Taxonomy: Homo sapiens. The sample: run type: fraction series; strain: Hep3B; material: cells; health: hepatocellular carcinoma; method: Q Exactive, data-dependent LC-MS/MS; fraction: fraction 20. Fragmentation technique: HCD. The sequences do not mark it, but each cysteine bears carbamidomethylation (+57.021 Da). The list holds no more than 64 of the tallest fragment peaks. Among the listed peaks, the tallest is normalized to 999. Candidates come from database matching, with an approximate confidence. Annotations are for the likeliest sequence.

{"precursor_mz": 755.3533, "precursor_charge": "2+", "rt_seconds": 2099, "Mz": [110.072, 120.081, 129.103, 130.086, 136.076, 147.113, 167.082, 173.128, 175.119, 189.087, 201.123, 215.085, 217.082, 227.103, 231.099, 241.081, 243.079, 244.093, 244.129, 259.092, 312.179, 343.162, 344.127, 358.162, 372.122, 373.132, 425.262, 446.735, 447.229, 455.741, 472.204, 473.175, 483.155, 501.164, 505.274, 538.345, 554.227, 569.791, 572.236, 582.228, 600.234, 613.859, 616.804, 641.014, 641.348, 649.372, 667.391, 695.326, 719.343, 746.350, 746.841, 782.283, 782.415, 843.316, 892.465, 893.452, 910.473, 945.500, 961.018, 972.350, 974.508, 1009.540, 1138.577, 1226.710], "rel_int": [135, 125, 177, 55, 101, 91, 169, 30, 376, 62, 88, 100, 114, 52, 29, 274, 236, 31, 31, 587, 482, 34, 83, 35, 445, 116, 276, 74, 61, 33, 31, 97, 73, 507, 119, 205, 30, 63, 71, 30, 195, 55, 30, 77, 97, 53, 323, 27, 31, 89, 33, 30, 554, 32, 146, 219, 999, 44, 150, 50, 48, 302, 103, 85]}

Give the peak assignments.
y1: 175.119
y2: 312.179
y3: 425.262
y4: 538.345
y5: 667.391
y6: 782.415
y7: 910.473
y7²⁺: 455.741
y8: 1009.540
y8²⁺: 505.274
y9: 1138.577
y9²⁺: 569.791
b2: 243.079
b3: 372.122
b4: 501.164
b5: 600.234
b7: 843.316
b8: 972.350
y5-H2O: 649.372
y7-H2O: 892.465
y7-NH3: 893.452
y7-H2O²⁺: 446.735
y7-NH3²⁺: 447.229
b4-H2O: 483.155
b5-H2O: 582.228
a2: 215.085
a3: 344.127
a5: 572.236
prec-H2O²⁺: 746.350
prec-NH3²⁺: 746.841
internal EE-CO: 231.099
internal EE-H2O: 241.081
internal QD: 244.093
internal EE: 259.092
internal VQD: 343.162
internal EEV: 358.162
internal QDE: 373.132
internal EVQD: 472.204
imm H: 110.072

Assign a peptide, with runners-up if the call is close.
1. (pyro)-QMEEVQDELIHR: secure, 99%

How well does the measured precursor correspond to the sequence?
Taking 755.3537 as the calculated m/z, the error equals -0.6 ppm.

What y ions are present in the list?
y1, y2, y3, y4, y5, y6, y7, y8 and y9.